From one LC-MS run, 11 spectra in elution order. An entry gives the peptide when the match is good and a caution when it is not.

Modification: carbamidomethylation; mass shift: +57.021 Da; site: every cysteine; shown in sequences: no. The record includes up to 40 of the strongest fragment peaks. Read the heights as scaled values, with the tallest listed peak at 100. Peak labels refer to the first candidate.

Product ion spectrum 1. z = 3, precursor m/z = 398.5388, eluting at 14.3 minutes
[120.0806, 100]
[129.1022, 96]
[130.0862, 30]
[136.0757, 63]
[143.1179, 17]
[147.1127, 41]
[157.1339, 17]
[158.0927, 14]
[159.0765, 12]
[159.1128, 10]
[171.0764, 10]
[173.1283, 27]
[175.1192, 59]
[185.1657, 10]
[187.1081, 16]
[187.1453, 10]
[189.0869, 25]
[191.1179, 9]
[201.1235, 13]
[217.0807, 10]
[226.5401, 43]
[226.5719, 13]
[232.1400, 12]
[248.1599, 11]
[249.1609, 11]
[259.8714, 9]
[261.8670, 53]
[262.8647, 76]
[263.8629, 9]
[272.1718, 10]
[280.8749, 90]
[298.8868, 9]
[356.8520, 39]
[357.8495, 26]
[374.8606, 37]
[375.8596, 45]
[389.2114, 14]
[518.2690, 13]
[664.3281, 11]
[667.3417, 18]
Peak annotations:
mz,ion
175.1192,y(1)
232.1400,y(2)
664.3281,y(6)
389.2114,y(7)^2
217.0807,b(2)
158.0927,y(1)-17
189.0869,a(2)
Rank 1: SESLLSAHHGR
Certainty: probable
Could also be: none
Chemical formula: C49H80N18O17
Precursor mass error: -0.3 ppm
Matched intensity: 13%
Order not shown by the fragments: S1-E2, S3-L4, S6-H9

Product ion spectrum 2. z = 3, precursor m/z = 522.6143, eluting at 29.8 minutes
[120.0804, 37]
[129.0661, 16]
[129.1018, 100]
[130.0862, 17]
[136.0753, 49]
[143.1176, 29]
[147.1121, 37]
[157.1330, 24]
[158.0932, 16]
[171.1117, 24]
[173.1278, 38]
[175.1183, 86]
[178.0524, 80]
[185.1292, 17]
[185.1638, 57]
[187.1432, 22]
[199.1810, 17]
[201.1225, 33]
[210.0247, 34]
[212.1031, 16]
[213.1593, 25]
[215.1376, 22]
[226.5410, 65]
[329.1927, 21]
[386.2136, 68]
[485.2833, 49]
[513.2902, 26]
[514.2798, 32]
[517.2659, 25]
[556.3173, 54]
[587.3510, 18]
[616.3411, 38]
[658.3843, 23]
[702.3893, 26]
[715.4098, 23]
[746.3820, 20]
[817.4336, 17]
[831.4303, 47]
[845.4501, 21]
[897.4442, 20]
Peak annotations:
mz,ion
175.1183,y(1)
329.1927,y(3)
386.2136,y(4)
485.2833,y(5)
556.3173,y(6)
158.0932,y(1)-17
212.1031,internal GPG
Rank 1: EKPQEGEVLAVGPGR
Certainty: probable
Could also be: none
Chemical formula: C67H112N20O23
Precursor mass error: +0.1 ppm
Matched intensity: 22%
Order not shown by the fragments: E1-L9, P13-G14

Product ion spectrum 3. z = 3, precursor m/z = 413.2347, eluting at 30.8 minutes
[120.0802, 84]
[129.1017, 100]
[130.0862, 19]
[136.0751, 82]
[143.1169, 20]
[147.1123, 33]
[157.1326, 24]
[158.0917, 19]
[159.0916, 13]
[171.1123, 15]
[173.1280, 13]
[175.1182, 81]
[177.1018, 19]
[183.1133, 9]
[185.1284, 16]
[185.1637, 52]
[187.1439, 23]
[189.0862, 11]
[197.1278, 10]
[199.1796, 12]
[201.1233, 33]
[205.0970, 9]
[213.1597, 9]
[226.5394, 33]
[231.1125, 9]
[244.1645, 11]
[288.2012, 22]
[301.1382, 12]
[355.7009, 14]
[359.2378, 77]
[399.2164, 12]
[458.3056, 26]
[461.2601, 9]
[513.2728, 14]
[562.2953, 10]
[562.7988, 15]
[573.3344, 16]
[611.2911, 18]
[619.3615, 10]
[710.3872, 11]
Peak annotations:
mz,ion
147.1123,y(1)
573.3344,y(5)
710.3872,y(6)
355.7009,y(6)^2
399.2164,y(7)^2
513.2728,y(9)^2
562.7988,y(10)^2
213.1597,b(2)
129.1017,y(1)-18
130.0862,y(1)-17
185.1637,a(2)
Rank 1: LVDLSHAQNIK
Certainty: secure
Could also be: none
Chemical formula: C54H92N16O17
Precursor mass error: -0.3 ppm
Matched intensity: 29%
Order not shown by the fragments: D3-L4, A7-I10

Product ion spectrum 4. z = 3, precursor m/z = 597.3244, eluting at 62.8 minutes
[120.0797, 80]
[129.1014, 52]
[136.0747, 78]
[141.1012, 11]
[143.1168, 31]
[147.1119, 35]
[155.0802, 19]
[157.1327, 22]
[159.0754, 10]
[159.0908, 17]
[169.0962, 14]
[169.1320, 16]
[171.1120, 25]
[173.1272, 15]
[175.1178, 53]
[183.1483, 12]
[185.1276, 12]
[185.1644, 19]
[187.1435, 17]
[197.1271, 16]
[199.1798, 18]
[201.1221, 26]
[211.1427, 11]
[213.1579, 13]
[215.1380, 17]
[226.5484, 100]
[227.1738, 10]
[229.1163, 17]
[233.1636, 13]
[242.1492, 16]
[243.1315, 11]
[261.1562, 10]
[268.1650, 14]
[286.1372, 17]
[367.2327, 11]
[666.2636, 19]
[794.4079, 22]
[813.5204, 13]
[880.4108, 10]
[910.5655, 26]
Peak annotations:
mz,ion
147.1119,y(1)
261.1562,y(3)
813.5204,y(9)
910.5655,y(10)
880.4108,b(8)
129.1014,y(1)-18
666.2636,b(6)-18
Rank 1: EHACVSPVPGLVIVAGGK
Certainty: uncertain
Could also be: none

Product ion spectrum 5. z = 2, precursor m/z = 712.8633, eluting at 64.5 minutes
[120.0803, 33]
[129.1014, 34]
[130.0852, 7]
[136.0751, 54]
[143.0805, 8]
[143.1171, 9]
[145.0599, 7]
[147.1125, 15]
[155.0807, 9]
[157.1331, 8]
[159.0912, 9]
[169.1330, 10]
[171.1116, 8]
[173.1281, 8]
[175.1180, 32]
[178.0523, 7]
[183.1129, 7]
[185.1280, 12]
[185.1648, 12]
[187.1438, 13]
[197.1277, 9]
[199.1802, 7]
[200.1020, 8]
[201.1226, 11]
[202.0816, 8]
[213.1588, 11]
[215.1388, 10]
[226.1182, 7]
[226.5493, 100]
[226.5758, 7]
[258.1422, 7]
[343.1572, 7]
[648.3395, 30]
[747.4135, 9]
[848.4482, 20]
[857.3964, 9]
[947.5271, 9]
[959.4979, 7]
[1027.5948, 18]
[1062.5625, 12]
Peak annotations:
mz,ion
175.1180,y(1)
648.3395,y(6)
747.4135,y(7)
848.4482,y(8)
947.5271,y(9)
1062.5625,y(10)
143.0805,b(2)
200.1020,b(3)
120.0803,imm(F)
136.0751,imm(Y)
Rank 1: AAGYDVTVPFTAGR
Certainty: secure
Could also be: none
Chemical formula: C64H97N17O20
Precursor mass error: +1.7 ppm
Matched intensity: 35%
Order not shown by the fragments: P9-G13

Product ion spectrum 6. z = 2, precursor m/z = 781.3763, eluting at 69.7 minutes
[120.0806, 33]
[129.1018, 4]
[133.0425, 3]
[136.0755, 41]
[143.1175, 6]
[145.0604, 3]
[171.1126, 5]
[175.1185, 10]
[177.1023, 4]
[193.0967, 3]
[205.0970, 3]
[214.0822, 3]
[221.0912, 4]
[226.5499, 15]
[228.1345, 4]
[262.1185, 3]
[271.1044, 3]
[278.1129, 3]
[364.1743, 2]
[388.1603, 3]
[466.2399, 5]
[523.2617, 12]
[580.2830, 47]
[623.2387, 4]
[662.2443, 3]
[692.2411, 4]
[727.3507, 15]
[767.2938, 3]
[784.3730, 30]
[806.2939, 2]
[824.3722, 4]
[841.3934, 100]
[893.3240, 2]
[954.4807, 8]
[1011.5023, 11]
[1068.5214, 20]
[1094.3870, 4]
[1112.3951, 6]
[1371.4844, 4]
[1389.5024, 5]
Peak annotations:
mz,ion
523.2617,y(10)^2
129.1018,y(1)-18
Rank 1: SAQETADAIAAAWEK
Certainty: uncertain
Could also be: none

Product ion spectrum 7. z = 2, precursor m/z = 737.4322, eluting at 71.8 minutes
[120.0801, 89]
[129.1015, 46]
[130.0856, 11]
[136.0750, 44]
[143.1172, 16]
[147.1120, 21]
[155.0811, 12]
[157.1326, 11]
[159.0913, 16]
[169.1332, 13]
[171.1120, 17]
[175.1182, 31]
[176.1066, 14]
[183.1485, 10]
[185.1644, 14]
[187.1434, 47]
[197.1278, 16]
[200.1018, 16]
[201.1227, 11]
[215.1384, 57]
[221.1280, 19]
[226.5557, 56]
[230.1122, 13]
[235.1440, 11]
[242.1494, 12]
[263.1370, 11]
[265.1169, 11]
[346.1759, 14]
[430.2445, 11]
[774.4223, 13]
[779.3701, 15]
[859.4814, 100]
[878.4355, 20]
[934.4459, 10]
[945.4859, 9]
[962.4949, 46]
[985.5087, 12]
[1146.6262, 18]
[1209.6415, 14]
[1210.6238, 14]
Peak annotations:
mz,ion
147.1120,y(1)
859.4814,y(9)
430.2445,y(9)^2
1146.6262,y(12)
215.1384,b(2)
129.1015,y(1)-18
130.0856,y(1)-17
197.1278,b(2)-18
187.1434,a(2)
Rank 1: TLLSSIPGASVTSIK
Certainty: probable
Could also be: none
Chemical formula: C65H116N16O22
Precursor mass error: +3.3 ppm
Matched intensity: 35%
Order not shown by the fragments: T1-L2, S4-I6, P7-I14

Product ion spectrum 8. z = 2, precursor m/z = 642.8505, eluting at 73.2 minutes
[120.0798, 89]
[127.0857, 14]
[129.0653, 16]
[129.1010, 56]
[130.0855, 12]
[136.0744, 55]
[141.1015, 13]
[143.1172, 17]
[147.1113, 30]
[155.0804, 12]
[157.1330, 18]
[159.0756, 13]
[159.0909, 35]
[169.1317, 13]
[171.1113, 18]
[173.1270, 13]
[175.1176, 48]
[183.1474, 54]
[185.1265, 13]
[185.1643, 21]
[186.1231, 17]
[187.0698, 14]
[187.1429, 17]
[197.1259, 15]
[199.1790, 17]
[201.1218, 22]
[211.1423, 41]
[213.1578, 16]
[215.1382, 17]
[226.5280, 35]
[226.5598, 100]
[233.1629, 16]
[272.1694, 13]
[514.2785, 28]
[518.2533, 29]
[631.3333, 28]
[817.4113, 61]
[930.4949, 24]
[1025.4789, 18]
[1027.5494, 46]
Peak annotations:
mz,ion
147.1113,y(1)
518.2533,y(6)
631.3333,y(7)
817.4113,y(8)
930.4949,y(9)
1027.5494,y(10)
514.2785,y(10)^2
129.1010,y(1)-18
130.0855,y(1)-17
159.0909,imm(W)
Rank 1: SGIPLWIAGGGEK
Certainty: secure
Could also be: none
Chemical formula: C59H93N15O17
Precursor mass error: -0.7 ppm
Matched intensity: 31%
Order not shown by the fragments: S1-I3, A8-E12

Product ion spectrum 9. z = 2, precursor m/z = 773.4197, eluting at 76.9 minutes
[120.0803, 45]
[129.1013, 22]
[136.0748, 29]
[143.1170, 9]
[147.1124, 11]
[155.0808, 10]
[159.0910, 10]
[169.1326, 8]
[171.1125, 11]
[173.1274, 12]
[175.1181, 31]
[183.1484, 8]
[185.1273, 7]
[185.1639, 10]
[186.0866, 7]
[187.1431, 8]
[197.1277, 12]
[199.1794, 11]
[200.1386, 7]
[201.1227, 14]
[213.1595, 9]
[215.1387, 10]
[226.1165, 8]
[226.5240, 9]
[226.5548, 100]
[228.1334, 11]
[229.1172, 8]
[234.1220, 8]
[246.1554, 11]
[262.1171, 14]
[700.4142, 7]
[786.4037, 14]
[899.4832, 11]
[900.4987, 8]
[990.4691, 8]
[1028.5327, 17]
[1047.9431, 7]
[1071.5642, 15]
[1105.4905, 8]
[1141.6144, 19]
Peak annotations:
mz,ion
175.1181,y(1)
786.4037,y(7)
899.4832,y(8)
1028.5327,y(9)
1141.6144,y(10)
120.0803,imm(F)
Rank 1: FGTVLEINISAPER
Certainty: probable
Could also be: none
Chemical formula: C69H112N18O22
Precursor mass error: +3.2 ppm
Matched intensity: 24%
Order not shown by the fragments: F1-V4, N8-E13

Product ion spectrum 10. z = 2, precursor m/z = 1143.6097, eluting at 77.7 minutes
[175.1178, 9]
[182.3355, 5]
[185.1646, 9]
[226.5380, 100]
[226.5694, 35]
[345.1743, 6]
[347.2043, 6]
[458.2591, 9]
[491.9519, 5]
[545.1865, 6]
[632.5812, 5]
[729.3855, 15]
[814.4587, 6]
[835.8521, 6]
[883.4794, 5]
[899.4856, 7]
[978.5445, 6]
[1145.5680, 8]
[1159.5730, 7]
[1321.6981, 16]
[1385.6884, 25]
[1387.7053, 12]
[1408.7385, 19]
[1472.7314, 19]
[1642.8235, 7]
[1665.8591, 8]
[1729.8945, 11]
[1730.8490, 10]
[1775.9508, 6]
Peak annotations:
mz,ion
175.1178,y(1)
347.2043,y(3)
729.3855,y(7)
899.4856,y(9)
1385.6884,y(13)
1472.7314,y(14)
1642.8235,y(16)
1729.8945,y(17)
458.2591,b(5)
814.4587,b(9)
1387.7053,b(14)
1321.6981,y(13)-64
1408.7385,y(14)-64
1665.8591,y(17)-64
883.4794,b(10)-18
185.1646,a(2)
345.1743,internal VSTG
Rank 1: IVSTGVSGLSPEIM[Oxidation]GLGPVEATR
Certainty: probable
Could also be: none
Chemical formula: C98H168N26O34S
Precursor mass error: +4.9 ppm
Matched intensity: 49%
Order not shown by the fragments: I1-G5, G8-L9, P11-M14, G15-L16, G17-E20, A21-T22

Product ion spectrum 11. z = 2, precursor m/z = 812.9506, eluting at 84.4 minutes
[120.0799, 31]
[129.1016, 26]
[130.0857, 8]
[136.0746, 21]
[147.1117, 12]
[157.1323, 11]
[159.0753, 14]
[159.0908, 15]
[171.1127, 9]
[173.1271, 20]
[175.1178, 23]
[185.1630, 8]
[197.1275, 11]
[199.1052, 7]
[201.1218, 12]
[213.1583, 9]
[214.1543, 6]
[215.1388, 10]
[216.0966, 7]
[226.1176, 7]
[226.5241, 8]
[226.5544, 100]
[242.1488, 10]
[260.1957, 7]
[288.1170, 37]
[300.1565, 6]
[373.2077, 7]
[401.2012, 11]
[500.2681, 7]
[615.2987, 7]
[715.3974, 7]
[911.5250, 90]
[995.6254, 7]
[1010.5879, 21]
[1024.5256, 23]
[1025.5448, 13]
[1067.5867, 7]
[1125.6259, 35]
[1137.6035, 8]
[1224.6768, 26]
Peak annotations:
mz,ion
175.1178,y(1)
715.3974,y(7)
911.5250,y(9)
1010.5879,y(10)
1125.6259,y(11)
1224.6768,y(12)
159.0753,b(2)
288.1170,b(3)
401.2012,b(4)
500.2681,b(5)
615.2987,b(6)
373.2077,a(4)
Rank 1: TGEIVDVPVGEALLGR
Certainty: secure
Could also be: none
Chemical formula: C71H121N19O24
Precursor mass error: +2.1 ppm
Matched intensity: 41%
Order not shown by the fragments: T1-G2, P8-V9, G10-G15

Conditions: Proteins recovered from the wall material of a royal tomb were analysed by metaproteomics, without prior assumptions, to identify proteins and their taxonomic origins and so reconstruct the materials used in consecration rituals. One wall sample was prepared with short or long SDS-PAGE migration, with or without cysteine-modifying reagents. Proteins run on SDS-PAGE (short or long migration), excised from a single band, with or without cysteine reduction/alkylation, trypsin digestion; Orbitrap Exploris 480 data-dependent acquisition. Recorded for this sample: material: tomb wall material. Proteins were proteolysed with trypsin. Acquired on Orbitrap Exploris 480.